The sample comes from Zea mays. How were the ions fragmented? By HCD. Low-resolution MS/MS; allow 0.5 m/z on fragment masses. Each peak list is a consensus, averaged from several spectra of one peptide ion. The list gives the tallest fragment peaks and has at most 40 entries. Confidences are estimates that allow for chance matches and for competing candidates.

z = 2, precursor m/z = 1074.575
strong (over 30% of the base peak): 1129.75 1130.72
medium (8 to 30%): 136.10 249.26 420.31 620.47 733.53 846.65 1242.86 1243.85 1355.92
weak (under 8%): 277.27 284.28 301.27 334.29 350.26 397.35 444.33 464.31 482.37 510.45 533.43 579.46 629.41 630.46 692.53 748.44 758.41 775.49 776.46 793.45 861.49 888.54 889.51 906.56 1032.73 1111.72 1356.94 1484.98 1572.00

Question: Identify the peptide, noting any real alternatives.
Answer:
  IYGENSELLPSVLLSLSGEK	99%

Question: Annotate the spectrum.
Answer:
y4: 420.31
y5 +L: 533.43
y6 +S: 620.47
y7 +L: 733.53
y8 +L: 846.65
y10 +SV: 1032.73
y11 +P: 1129.75
y12 +L: 1242.86
y13 +L: 1355.92
y14 +E: 1484.98
y15 +S: 1572.00
b2 +IY: 277.27
b3 +G: 334.29
b7: 793.45
b8 +L: 906.56
y11-H2O: 1111.72
b7-H2O: 775.49
b7-NH3: 776.46
b8-H2O: 888.54
b8-NH3: 889.51
a2: 249.26
Y immonium: 136.10
y11 iso1: 1130.72
y12 iso1: 1243.85
y13 iso1: 1356.94